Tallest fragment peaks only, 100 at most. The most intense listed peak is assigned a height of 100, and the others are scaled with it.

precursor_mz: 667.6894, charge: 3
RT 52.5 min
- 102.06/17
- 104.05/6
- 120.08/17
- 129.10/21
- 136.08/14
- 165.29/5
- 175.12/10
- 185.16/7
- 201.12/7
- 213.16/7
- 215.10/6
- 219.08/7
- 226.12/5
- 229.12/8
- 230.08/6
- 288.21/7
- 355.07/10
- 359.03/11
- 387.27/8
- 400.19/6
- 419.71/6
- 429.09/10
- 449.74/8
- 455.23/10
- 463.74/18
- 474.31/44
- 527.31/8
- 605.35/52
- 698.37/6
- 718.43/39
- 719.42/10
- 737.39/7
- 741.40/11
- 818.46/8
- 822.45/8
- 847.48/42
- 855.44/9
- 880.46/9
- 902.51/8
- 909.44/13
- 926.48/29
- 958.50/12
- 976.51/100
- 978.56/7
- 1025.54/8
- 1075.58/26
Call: NKNGLVDNAVEELMSVLR
Est. probability: 0.98
Also possible: none found
Molecular formula: C84H145N25O29S | Matched intensity: 75% | Backbone bonds with an ion: 11 of 17 | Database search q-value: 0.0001 | Protein match: Adenylate kinase (adkA, Q6LYG0) | Residues whose order the peaks leave open: N1-D7
Fragment matches: 976.51 (y8) | 605.35 (y5) | 474.31 (y4) | 847.48 (y7) | 718.43 (y6) | 926.48 (b9) | 1075.58 (y9) | 463.74 (b9^2+) | 102.06 (E immonium) | 909.44 (b9-17) | 958.50 (y8-18) | 741.40 (b7) | 175.12 (y1) | 455.23 (b9-17^2+) | 855.44 (b8) | 1025.54 (b10) | 387.27 (y3) | 229.12 (internal VE) | 185.16 (internal LV-28) | 213.16 (internal LV) | 288.21 (y2) | 201.12 (internal VE-28) | 230.08 (internal DN) | 215.10 (internal VD) | 104.05 (M immonium) | 400.19 (internal VDNA) | 419.71 (b8-17^2+) | 226.12 (b2-17)

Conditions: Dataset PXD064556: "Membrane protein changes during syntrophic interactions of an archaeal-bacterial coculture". Species in the dataset: Nitratidesulfovibrio vulgaris str. Hildenborough and Methanococcus maripaludis S2. Sample conditions: treatment: monoculture; material: whole cells; medium: CCMA medium, anaerobic, 37 °C; time: stationary phase. Enzyme used for proteolysis: trypsin. Instrument and fragmentation method: Orbitrap Exploris 480, HCD.